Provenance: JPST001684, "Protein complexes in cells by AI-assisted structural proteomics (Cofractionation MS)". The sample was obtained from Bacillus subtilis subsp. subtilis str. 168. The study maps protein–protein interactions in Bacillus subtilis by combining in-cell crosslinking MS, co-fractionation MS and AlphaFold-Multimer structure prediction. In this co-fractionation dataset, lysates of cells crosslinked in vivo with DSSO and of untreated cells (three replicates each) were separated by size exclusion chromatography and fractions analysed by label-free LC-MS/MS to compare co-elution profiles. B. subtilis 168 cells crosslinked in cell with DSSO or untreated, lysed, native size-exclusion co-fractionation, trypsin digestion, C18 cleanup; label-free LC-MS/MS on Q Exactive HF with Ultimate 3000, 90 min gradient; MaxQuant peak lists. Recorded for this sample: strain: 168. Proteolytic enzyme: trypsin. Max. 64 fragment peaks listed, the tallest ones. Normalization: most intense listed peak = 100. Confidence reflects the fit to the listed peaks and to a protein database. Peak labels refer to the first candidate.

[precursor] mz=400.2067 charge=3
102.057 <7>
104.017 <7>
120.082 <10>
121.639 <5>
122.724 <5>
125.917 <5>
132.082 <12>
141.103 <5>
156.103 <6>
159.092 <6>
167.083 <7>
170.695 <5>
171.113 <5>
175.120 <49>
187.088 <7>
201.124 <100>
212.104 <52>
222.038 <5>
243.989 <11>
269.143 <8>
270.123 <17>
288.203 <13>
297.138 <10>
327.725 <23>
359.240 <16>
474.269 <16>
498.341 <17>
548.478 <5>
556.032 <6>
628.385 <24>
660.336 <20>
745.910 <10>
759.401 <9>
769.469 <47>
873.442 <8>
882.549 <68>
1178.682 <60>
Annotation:
a2+: 201.124
y1+: 175.120
y6+: 660.336
y4+: 474.269
y3+: 359.240
y2+: 288.203
y7+: 759.401
y8+: 873.442
E immonium: 102.057
First choice: DIPNVGEDALR
How sure: 99%
Modifications: none
Theoretical neutral mass: 1197.5990 Da
Mass error: -0.6 ppm
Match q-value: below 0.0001
Protein's organism: Bacillus subtilis
Observed mass: 1197.598 Da